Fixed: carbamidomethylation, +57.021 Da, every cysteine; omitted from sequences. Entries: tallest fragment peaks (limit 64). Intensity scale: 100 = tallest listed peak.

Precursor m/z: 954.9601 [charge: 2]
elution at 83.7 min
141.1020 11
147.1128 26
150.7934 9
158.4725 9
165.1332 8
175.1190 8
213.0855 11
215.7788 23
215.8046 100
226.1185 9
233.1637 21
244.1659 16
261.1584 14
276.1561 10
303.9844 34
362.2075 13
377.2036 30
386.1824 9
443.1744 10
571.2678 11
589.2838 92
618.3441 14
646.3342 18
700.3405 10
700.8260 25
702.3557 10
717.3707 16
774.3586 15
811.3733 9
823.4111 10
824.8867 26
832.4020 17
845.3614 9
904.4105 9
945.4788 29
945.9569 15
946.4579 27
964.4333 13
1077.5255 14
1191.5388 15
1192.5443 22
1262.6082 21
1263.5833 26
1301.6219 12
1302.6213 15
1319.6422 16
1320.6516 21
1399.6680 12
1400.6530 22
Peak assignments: 147.1128: y1; 276.1561: y2; 377.2036: y3; 589.2838: y5; 702.3557: y6; 1191.5388: y10; 1262.6082: y11; 1399.6680: y12; 700.3405: y12²⁺; 261.1584: b2; 362.2075: b3; 646.3342: b5; 717.3707: b6; 832.4020: b7; 945.4788: b8; 1319.6422: b11; 571.2678: y5-H2O; 1301.6219: b11-H2O; 233.1637: a2; 618.3441: a5; 945.9569: prec-NH3²⁺; 213.0855: internal PD; 386.1824: internal TFH; 443.1744: internal PDTE; 946.4579: prec-NH3²⁺ 13C; 1192.5443: y10 13C; 1302.6213: b11-H2O 13C; 1320.6516: b11 13C
Likeliest peptide: LFTFHADICTLPDTEK selected as M+1
Confidence: very likely
Other possibilities: none close
Calculated monoisotopic mass: 1906.9135 Da; Neutral mass: 1907.906 Da (M+1 peak); Stretches of unproven order: L1-F2, C9-T10, P12-D13

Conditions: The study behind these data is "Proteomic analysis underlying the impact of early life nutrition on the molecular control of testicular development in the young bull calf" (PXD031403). Organism(s): Bos taurus. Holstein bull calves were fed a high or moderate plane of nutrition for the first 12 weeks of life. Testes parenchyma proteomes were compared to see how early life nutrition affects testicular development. Sample conditions: material: testes parenchyma. The peptides result from digestion with trypsin. Acquired on Q Exactive with HCD.